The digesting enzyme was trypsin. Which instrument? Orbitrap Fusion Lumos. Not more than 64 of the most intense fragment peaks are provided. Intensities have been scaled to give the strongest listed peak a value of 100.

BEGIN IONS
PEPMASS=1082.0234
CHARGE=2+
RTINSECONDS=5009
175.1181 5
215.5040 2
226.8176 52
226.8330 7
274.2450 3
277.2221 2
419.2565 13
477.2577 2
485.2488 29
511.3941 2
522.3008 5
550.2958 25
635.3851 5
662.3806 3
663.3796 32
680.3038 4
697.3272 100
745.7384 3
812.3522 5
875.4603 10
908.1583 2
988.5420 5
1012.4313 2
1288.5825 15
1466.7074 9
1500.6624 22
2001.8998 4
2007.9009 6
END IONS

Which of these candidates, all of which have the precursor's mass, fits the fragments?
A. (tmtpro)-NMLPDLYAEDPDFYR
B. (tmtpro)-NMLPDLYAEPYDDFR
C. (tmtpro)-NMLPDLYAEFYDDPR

(tmtpro)-NMLPDLYAEDPDFYR, listed as A. Matched b and y ions per candidate: 13 for A, 10 for B and 10 for C.

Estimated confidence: 0.99
Peak identities: 175.1181 = y1 | 419.2565 = b1 | 485.2488 = y3 | 522.3008 = a2 | 550.2958 = b2 | 635.3851 = a3 | 663.3796 = b3 | 680.3038 = y5-NH3 | 697.3272 = y5 | 812.3522 = y6 | 875.4603 = b5 | 988.5420 = b6 | 1012.4313 = y8 | 1288.5825 = y10 | 1466.7074 = b10 | 1500.6624 = y12